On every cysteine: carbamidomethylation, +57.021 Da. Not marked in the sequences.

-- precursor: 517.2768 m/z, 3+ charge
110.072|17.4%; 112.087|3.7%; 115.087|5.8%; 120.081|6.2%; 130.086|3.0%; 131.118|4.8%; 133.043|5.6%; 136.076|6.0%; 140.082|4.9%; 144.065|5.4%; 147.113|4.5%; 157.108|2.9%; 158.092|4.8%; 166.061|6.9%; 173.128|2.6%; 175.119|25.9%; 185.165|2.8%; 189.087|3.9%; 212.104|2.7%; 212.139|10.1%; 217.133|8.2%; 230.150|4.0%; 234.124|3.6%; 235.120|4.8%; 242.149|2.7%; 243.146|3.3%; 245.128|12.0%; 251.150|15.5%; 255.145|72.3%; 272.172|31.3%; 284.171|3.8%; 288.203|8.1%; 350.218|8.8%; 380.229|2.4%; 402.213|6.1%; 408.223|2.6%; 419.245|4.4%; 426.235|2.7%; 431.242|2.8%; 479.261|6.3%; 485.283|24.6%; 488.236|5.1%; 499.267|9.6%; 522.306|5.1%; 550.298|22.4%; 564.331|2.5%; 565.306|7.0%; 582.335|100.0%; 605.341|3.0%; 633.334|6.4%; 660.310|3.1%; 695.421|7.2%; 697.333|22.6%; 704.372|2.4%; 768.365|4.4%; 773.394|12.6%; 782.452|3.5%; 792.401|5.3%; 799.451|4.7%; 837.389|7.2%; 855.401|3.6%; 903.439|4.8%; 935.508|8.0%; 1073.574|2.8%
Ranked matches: {"IHVEAM[+15.9949]ASLPPNVR": "99%"}
PTMs: oxidation on M6
Error: +0.2 ppm
Intensity explained: 51%
Cleavages seen: 10 of 13
From protein: Nucleosome assembly protein 1-like 1 isoform X1 (LOC118270957, A0A9R0D6Y5)
Taxon: Spodoptera frugiperda
Neutral mass: 1548.809 Da
Residues whose order the peaks leave open: I1-H2, P11-V13
Assignments: y5 = 582.34, y1 = 175.12, y4 = 485.28, b6 = 697.33, b5 = 550.30, immonium H = 110.07, b2 = 251.15, b3 = 350.22, b8-H2O = 837.39, y6 = 695.42, y5-NH3 = 565.31, b6-CH4SO = 633.33, b4 = 479.26, a5 = 522.31, y1-NH3 = 158.09, b7 = 768.37, immonium R-NH3 = 112.09, b8 = 855.40, y7 = 782.45, y4++ = 243.15, y1-H2O = 157.11, internal-PN = 212.10, internal-PPNV = 408.22, b7-CH4SO = 704.37

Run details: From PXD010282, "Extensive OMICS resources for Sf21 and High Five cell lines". Organisms in this study: Spodoptera frugiperda and Trichoplusia ni. Enzyme used for proteolysis: trypsin. The software merged each recognised isotope cluster into one peak at charge 1.